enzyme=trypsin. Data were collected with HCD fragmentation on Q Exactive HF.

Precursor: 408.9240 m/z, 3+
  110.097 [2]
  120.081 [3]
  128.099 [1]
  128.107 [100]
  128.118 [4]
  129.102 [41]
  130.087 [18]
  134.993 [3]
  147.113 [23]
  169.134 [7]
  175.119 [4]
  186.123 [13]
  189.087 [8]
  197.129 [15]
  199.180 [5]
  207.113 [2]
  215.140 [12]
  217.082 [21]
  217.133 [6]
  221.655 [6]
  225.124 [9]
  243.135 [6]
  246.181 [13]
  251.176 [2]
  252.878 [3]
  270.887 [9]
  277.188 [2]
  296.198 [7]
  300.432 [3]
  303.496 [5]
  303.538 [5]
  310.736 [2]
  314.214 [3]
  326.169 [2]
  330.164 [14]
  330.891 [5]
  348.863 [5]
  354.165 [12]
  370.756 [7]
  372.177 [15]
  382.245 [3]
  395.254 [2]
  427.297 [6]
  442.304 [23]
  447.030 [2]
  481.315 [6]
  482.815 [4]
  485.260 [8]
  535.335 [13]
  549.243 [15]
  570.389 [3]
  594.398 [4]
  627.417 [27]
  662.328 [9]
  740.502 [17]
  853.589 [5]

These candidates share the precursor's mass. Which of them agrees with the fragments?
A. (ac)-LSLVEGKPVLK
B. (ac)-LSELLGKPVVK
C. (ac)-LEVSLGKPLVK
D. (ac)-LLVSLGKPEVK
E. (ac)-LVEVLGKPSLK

Option B. Count the b and y ions that match: 3 for A, 14 for B, 3 for C, 3 for D and 2 for E.

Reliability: 0.90
Marked peaks:
- a(1), 128.107
- y(1)-H2O, 129.102
- y(6), 627.417
- y(1), 147.113
- y(4), 442.304
- internal SE, 217.082
- y(1)-NH3, 130.087
- y(7), 740.502
- b(3), 372.177
- internal PV, 197.129
- internal SEL, 330.164
- internal GK, 186.123
- y(10)(2+), 535.335
- y(2), 246.181
- a(2), 215.140
- b(3)-H2O, 354.165
- b(2)-H2O, 225.124
- b(4), 485.260
- internal SE-CO, 189.087
- y(7)(2+), 370.756
- internal PVV, 296.198
- internal PV-CO, 169.134
- y(8)(2+), 427.297
- b(2), 243.135
- y(4)(2+), 221.655
- y(8), 853.589
- y(9)-H2O(2+), 482.815
- y(6)(2+), 314.214
- internal GKPV, 382.245
- y(5)-NH3(2+), 277.188